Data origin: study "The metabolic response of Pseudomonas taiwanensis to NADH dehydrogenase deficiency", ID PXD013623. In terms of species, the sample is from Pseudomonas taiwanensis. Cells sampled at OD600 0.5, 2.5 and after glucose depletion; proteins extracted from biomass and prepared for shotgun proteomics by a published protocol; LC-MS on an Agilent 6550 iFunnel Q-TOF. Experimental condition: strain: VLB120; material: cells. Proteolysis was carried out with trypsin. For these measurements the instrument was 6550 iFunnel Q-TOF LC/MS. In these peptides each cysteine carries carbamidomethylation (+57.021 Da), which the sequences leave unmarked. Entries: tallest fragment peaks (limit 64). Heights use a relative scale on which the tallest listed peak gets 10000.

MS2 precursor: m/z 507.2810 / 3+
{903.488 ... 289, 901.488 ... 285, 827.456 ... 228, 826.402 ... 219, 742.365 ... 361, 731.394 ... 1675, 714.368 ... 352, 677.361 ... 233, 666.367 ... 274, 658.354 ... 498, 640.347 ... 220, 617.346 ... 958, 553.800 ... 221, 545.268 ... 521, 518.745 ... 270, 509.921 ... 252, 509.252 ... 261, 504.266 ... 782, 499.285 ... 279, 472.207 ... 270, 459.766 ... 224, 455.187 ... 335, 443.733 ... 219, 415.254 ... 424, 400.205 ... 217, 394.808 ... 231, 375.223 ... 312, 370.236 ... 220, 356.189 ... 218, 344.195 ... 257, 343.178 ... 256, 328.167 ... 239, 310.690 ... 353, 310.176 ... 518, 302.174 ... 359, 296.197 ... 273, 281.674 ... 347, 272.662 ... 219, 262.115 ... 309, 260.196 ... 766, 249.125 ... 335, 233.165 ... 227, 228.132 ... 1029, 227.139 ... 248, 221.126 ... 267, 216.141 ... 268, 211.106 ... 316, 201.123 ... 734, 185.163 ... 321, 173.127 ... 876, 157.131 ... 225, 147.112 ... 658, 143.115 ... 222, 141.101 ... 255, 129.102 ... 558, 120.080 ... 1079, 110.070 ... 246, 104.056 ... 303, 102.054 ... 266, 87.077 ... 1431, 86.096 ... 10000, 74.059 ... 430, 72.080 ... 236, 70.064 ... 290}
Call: ISITFGGINLEDIK
How sure: 0.99
Competing matches: n/a
Formula: C69H114N16O22
Error: -5.4 ppm
Explained intensity: 66%
Bonds covered: 9 of 13
Residues whose order the peaks leave open: I1-S2, I3-T4, F5-G6, G7-I8
Assignments:
86.096,imm(L/I)
731.394,y6
120.080,imm(F)
228.132,int. IN
617.346,y5
173.127,a2
504.266,y4
260.196,y2
201.123,b2
147.112,y1
129.102,y1-H2O
658.354,b7-H2O
74.059,y1 2+
415.254,b4
714.368,y6-NH3
249.125,int. TF
375.223,y3
262.115,int. FGG
903.488,b9
901.488,y8
296.197,b3-H2O
221.126,int. TF-CO
102.054,imm(E)
827.456,y7-NH3